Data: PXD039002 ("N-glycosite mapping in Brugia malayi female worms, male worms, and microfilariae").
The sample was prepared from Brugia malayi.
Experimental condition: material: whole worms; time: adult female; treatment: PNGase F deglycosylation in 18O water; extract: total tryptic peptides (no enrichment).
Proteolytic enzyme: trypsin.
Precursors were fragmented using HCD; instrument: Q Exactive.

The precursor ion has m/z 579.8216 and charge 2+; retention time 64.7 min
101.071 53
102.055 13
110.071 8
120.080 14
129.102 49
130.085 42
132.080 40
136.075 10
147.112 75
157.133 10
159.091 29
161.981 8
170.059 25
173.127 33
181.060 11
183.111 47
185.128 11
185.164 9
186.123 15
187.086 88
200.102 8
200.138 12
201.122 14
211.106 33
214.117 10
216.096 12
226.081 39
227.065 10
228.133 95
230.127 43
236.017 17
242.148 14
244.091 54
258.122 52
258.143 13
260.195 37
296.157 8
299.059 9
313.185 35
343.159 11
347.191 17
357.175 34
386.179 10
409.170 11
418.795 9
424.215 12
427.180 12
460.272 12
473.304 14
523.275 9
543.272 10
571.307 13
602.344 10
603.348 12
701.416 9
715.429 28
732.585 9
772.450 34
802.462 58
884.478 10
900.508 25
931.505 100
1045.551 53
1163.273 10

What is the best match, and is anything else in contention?
INESLENVLK (0.99)

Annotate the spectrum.
  147.112 y1
  260.195 y2
  473.304 y4
  602.344 y5
  715.429 y6
  802.462 y7
  931.505 y8
  1045.551 y9
  523.275 y9++
  228.133 b2
  357.175 b3
  129.102 y1-H2O
  130.085 y1-NH3
  211.106 b2-NH3
  427.180 b4-NH3
  200.138 a2
  571.307 precursor-NH3++
  343.159 internal ENV
  102.055 immonium E

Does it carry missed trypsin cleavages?
No, none.

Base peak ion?
m/z 931.505, ion y8, the last 8 residues (ESLENVLK), charge 1+.

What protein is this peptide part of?
Bm10153 (Bm10153, A0A0H5BRY2), residues 132 to 141.